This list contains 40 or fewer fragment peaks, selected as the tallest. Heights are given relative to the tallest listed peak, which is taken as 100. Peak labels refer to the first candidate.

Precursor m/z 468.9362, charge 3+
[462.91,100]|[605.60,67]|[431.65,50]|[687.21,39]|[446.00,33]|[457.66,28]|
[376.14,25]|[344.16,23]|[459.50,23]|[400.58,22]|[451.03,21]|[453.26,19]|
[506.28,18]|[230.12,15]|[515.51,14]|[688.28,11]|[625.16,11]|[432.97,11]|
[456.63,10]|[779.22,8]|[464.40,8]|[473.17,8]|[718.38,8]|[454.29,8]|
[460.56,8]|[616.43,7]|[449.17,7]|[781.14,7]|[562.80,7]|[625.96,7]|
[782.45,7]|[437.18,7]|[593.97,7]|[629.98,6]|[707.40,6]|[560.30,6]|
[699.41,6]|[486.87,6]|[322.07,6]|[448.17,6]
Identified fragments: 322.07: y2 +FR, 687.21: y6, 344.16: y6^2, 400.58: y7^2 +I, 506.28: b2 +[+229.1629]-LY, 605.60: b3 +V, 718.38: b4 +I, 230.12: y3^2 or y6^3, 462.91: parent-H2O^3, 688.28: y6 M+1
Peptide: [+229.1629]-LYVIGGNHFR, 0.95
Elemental formula: C63[13C]4H102N17[15N]O15
Error: -0.6 ppm
Backbone bonds with an ion: 4 of 9
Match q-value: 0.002

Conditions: Organisms in this study: Homo sapiens and Mus musculus. The sample: material: hippocampus; tmt channels: Ubqln2 knockout and wild type littermates mixed; method: TMT10-plex SPS-MS3, Orbitrap Fusion; fraction: 10. Peptides were generated by digestion with trypsin. Method used for fragmentation: CID. Fragments were measured at unit resolution, so match them within 0.5 m/z.